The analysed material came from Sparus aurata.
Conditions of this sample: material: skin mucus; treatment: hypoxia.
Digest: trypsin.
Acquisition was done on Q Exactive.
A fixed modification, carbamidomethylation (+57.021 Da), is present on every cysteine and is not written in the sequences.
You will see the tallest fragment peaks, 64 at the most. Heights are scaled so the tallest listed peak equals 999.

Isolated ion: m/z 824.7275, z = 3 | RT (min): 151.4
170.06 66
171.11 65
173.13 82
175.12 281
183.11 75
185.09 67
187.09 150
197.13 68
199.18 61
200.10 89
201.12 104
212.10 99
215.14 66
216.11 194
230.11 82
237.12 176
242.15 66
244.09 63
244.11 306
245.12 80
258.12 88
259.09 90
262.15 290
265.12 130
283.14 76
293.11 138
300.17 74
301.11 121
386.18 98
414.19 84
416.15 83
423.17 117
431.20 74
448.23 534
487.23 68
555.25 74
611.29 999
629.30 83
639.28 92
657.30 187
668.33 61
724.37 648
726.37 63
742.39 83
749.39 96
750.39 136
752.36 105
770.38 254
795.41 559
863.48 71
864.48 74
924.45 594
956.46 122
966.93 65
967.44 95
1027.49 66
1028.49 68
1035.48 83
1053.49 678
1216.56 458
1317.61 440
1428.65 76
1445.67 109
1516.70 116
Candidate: GWGDQLIWAQTYEEALYWSR [99%]
Mods: none
Monoisotopic mass: 2471.1546 Da
Cleavages seen: 16 of 19
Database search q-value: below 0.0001
Protein: Anterior gradient 2 (AGR2, A0A671U4C8)
Measured neutral mass: 2471.161 Da
Marked peaks: 175.12: y1+, 200.10: int AQ, 212.10: int QT-H2O, 216.11: a2+, 230.11: int QT, 237.12: int TY-CO, 242.15: int QL, 244.09: int DQ, 244.11: b2+, 245.12: y2-NH3+, 258.12: int WA, 259.09: int EE, 262.15: y2+, 265.12: int TY, 293.11: int YE, 300.17: int IW, 301.11: int GDQ, 386.18: int WAQ, 414.19: int GDQL, 416.15: b4+, 431.20: y3-NH3+, 448.23: y3+, 487.23: int WAQT, 611.29: y4+, 629.30: a6+, 639.28: b6-H2O+, 657.30: b6+, 724.37: y5+, 742.39: a7+, 752.36: b7-H2O+, 770.38: b7+, 795.41: y6+, 924.45: y7+, 956.46: b8+, 1027.49: b9+, 1028.49: b9+ M+1, 1035.48: y8-H2O+, 1053.49: y8+, 1216.56: y9+, 1317.61: y10+, 1445.67: y11+, 1516.70: y12+